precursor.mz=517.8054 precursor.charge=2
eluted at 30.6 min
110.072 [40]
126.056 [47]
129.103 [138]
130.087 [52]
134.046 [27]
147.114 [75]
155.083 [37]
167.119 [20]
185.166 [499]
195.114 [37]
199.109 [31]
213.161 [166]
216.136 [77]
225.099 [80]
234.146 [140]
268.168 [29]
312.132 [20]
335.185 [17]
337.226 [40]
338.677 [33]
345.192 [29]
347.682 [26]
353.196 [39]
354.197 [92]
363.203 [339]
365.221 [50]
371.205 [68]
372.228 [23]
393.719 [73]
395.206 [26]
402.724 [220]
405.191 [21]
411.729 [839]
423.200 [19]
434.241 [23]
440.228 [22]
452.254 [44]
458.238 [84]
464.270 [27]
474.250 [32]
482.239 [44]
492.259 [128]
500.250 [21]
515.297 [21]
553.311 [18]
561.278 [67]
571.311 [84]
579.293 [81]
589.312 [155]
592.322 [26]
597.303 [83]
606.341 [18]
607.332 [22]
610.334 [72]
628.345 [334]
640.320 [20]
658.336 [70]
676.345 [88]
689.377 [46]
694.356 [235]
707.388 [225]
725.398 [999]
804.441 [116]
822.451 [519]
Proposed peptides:
* VLPPGLSHSK, 0.99
Chemical formula: C47H79N13O13; Calculated mass: 1033.5920 Da; Mass error: +4.1 ppm; Share of listed intensity explained: 82%; Backbone bonds with an ion: 7 of 9; Protein's organism: Homo sapiens
Fragment ions: y7 725.398, y8(2+) 411.729, y8 822.451, a2 185.166, y7(2+) 363.203, y6 628.345, y7-H2O 707.388, y8-H2O(2+) 402.724, b2 213.161, PPGLSH internal 589.312, y2 234.146, y1-H2O 129.103, PGLSH internal 492.259, y8-H2O 804.441, y7-H2O(2+) 354.197, y4 458.238, PGLSHS internal 579.293, SH internal 225.099, y2-H2O 216.136, y1 147.114, y6-H2O 610.334, y3 371.205, y1-NH3 130.087, LPPG internal 365.221, PPGLS internal 452.254, Imm-H 110.072, y3-H2O 353.196, PP internal 195.114, PG internal 155.083, PGL internal 268.168, GLSH internal 395.206, y4-H2O 440.228, PP-CO internal 167.119, SHS internal 312.132, y5-H2O 553.311

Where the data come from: Organism of origin: Homo sapiens. Peptides were generated by digestion with trypsin. Precursors were fragmented using HCD.